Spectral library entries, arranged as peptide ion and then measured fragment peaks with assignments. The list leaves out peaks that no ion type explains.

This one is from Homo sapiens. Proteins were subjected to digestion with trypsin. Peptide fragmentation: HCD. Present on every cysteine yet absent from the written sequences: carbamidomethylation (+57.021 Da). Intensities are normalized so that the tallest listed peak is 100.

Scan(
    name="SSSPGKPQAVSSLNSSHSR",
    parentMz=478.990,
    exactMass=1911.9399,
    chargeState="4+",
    mass=np.array([110.072, 147.076, 157.061, 157.097, 175.072, 175.119, 185.093, 186.123, 226.119, 244.093, 262.151, 283.177, 297.155, 344.160, 396.225, 399.211, 400.704, 486.242, 487.737, 551.287, 573.274, 669.303, 670.298, 685.345, 687.317, 800.406, 887.435, 974.461, 1144.577]),
    abundance=np.array([27, 43, 41, 23, 31, 10, 7, 22, 32, 31, 22, 24, 28, 9, 10, 28, 8, 40, 11, 7, 58, 7, 12, 21, 100, 20, 20, 63, 12]),
    label=["imm H", "a(2)+", "b(2)-H2O+", "internal SP-CO", "b(2)+", "y(1)+", "internal SP", "internal GK", "internal PQ", "b(3)-H2O+", "y(2)+", "internal PGK", "internal PQA", "y(6)++", "internal PQAV", "y(3)+", "y(7)++", "y(4)+", "y(9)++", "y(16)+++", "y(5)+", "y(6)-H2O+", "y(6)-NH3+", "y(13)++", "y(6)+", "y(7)+", "y(8)+", "y(9)+", "y(11)+"]
)
P(correct): 99%

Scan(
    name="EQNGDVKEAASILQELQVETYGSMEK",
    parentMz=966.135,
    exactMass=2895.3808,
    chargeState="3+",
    mass=np.array([101.071, 102.055, 129.102, 130.087, 136.076, 147.113, 173.128, 183.112, 201.123, 229.118, 230.113, 240.097, 241.082, 242.149, 258.109, 258.144, 276.155, 353.182, 357.177, 371.192, 407.192, 494.226, 526.190, 551.249, 556.251, 612.797, 625.259, 643.263, 714.309, 815.355, 882.389, 926.396, 944.401, 1025.459, 1042.489, 1043.470, 1111.502, 1129.501, 1153.524, 1154.505, 1171.529, 1242.589, 1284.622, 1413.634]),
    abundance=np.array([58, 28, 74, 25, 38, 44, 21, 21, 31, 20, 30, 51, 38, 96, 83, 33, 21, 29, 20, 66, 31, 45, 42, 95, 25, 28, 25, 21, 62, 74, 24, 22, 96, 18, 18, 100, 30, 21, 26, 38, 39, 23, 31, 21]),
    label=["imm Q", "a(1)+", "y(1)-H2O+", "y(1)-NH3+", "imm Y", "y(1)+", "internal SI-CO", "internal SI-H2O", "internal SI", "internal VE", "a(2)+", "b(2)-H2O+", "b(2)-NH3+", "internal LQ", "b(2)+", "y(2)-H2O+", "y(2)+", "internal LQE-H2O", "internal QVE", "internal LQE", "y(3)+", "y(4)+", "b(5)-H2O+", "y(5)+", "b(11)-H2O++", "b(12)-H2O++", "b(6)-H2O+", "b(6)+", "y(6)+", "y(7)+", "b(8)-H2O+", "y(8)-H2O+", "y(8)+", "b(10)-NH3+", "b(10)+", "y(9)+", "b(11)-H2O+", "b(11)+", "y(10)-H2O+", "y(10)-NH3+", "y(10)+", "b(12)+", "y(11)+", "y(12)+"]
)
P(correct): 99%

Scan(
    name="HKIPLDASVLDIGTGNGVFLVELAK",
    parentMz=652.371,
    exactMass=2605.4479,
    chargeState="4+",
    mass=np.array([120.081, 218.150, 331.235, 379.245, 410.253, 431.745, 460.277, 472.275, 481.278, 537.823, 559.346, 563.638, 563.973, 595.333, 643.864, 647.870, 648.118, 648.368, 672.432, 680.387, 730.907, 731.412, 757.915, 758.424, 814.457, 814.959, 816.438, 819.498, 835.946, 836.449, 844.953, 845.455, 885.483, 885.981, 894.487, 918.568, 961.546, 968.022, 968.519, 975.586, 1089.632, 1129.631, 1146.658, 1147.662]),
    abundance=np.array([11, 5, 5, 4, 9, 8, 11, 11, 18, 8, 26, 26, 32, 52, 18, 6, 22, 9, 23, 17, 7, 9, 5, 6, 4, 8, 5, 100, 10, 12, 28, 34, 4, 9, 9, 10, 4, 4, 6, 12, 9, 5, 6, 7]),
    label=["imm F", "y(2)+", "y(3)+", "b(3)+", "y(7)++", "b(8)++", "y(4)+", "b(9)-H2O++", "b(9)++", "b(10)++", "y(5)+", "b(17)+++", "b(17)+++ isotope", "b(11)++", "y(13)-H2O++", "p-H2O++++", "p-NH3++++", "p-NH3++++ isotope", "y(6)+", "b(13)++", "b(14)++", "b(14)++ isotope", "y(15)-H2O++", "b(7)-NH3+", "y(16)-H2O++", "y(16)-H2O++ isotope", "b(16)++", "y(7)+", "b(17)-H2O++", "b(17)-H2O++ isotope", "b(17)++", "b(8)-NH3+", "b(18)-H2O++", "b(18)-NH3++", "b(18)++", "y(8)+", "b(9)+", "b(19)++", "b(19)++ isotope", "y(9)+", "y(10)+", "y(11)-NH3+", "y(11)+", "y(11)+ isotope"]
)
P(correct): 99%

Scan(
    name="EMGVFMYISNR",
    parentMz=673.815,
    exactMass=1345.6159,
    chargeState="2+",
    mass=np.array([120.081, 136.076, 158.093, 175.120, 233.095, 243.080, 251.121, 261.091, 272.134, 279.115, 288.136, 300.102, 304.165, 318.112, 359.167, 376.194, 389.186, 399.170, 417.177, 435.204, 442.179, 472.252, 489.278, 546.238, 635.321, 652.341, 766.361, 783.381, 913.422, 930.450, 1029.517, 1086.541]),
    abundance=np.array([8, 5, 1, 9, 19, 17, 5, 7, 2, 3, 1, 11, 3, 15, 3, 20, 8, 19, 2, 1, 3, 1, 21, 13, 8, 47, 1, 44, 4, 100, 5, 37]),
    label=["imm F", "imm Y", "y(1)-NH3+", "y(1)+", "a(2)+", "b(2)-H2O+", "internal FM-CO", "b(2)+", "y(2)-NH3+", "internal FM", "internal MGV", "b(3)-H2O+", "internal GVF", "b(3)+", "y(3)-NH3+", "y(3)+", "a(4)+", "b(4)-H2O+", "b(4)+", "internal MGVF", "internal FMY", "y(4)-NH3+", "y(4)+", "b(5)-H2O+", "y(5)-NH3+", "y(5)+", "y(6)-NH3+", "y(6)+", "y(7)-NH3+", "y(7)+", "y(8)+", "y(9)+"]
)
P(correct): 99%

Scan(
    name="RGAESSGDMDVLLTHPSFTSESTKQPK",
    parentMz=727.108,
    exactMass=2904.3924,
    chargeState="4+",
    mass=np.array([110.072, 129.103, 147.113, 235.119, 239.115, 244.166, 247.074, 352.198, 355.199, 362.102, 372.223, 414.214, 446.225, 465.285, 501.238, 503.699, 553.234, 588.270, 600.990, 645.297, 668.846, 688.398, 716.840, 722.857, 737.370, 760.321, 787.893, 835.427, 844.438, 844.942, 888.100, 900.979, 950.507, 951.012, 1006.393, 1008.036, 1105.466, 1336.661, 1337.674]),
    abundance=np.array([18, 9, 5, 5, 6, 24, 9, 7, 7, 7, 6, 7, 42, 5, 6, 32, 18, 19, 9, 20, 63, 8, 8, 18, 29, 99, 41, 7, 46, 54, 6, 68, 21, 29, 100, 38, 35, 33, 37]),
    label=["imm H", "y(1)-H2O+", "y(1)+", "internal HP", "internal TH", "y(2)+", "internal DM", "internal LTH", "y(3)-NH3+", "internal DMD", "y(3)+", "b(4)+", "y(12)+++", "internal LLTH", "b(5)+", "b(10)++", "b(11)++", "b(6)+", "y(16)+++", "b(7)+", "y(12)++", "y(6)+", "b(14)++", "p-NH3++++", "y(13)++", "b(8)+", "y(14)++", "y(15)-H2O++", "y(15)++", "y(15)++ isotope", "b(25)+++", "y(16)++", "y(17)++", "y(17)++ isotope", "b(10)+", "y(18)++", "b(11)+", "y(12)+", "y(12)+ isotope"]
)
P(correct): 99%